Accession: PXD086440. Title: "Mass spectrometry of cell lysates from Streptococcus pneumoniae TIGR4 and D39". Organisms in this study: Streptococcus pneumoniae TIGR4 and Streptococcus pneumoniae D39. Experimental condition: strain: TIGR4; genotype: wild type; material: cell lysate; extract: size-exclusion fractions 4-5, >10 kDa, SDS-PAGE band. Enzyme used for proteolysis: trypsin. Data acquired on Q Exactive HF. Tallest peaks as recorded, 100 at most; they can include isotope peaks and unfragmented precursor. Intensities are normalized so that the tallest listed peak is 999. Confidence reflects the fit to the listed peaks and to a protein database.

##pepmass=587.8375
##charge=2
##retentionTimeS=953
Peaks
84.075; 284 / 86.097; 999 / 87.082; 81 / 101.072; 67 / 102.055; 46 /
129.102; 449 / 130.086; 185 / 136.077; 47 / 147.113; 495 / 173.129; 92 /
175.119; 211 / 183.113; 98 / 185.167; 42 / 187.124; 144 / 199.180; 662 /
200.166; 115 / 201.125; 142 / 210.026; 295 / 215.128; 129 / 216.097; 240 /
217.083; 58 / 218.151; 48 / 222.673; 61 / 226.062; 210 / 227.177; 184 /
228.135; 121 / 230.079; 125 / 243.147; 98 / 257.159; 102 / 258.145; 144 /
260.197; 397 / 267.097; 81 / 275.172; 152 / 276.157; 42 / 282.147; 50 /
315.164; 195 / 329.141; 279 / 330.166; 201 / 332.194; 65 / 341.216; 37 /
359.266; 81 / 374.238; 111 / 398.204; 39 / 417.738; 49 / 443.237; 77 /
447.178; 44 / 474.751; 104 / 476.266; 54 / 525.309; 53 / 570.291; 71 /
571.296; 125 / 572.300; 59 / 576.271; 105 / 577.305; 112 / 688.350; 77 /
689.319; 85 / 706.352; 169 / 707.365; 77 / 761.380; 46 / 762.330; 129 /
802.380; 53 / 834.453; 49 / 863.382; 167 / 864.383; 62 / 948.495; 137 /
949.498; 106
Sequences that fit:
  LINKETSEIK (0.99)
Formula: C51H91N13O18
Cleavages seen: 6 of 9
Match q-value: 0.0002
Source protein: DNA-directed RNA polymerase subunit beta (rpoB, Q97NQ7)
Species: Streptococcus pneumoniae
Measured neutral mass: 1173.660 Da
Order not fixed by the main ion series: E5-T6, S7-E8
Fragment ions:
- 86.097: immonium L/I
- 102.055: immonium E
- 129.102: y1-H2O
- 130.086: y1-NH3
- 147.113: y1
- 199.180: a2
- 227.177: b2
- 260.197: y2
- 330.166: int SEI
- 341.216: b3
- 417.738: y7²⁺
- 474.751: y8²⁺
- 476.266: y4
- 688.350: y6-H2O
- 689.319: y6-NH3
- 706.352: y6
- 834.453: y7
- 948.495: y8
- 949.498: y8 13C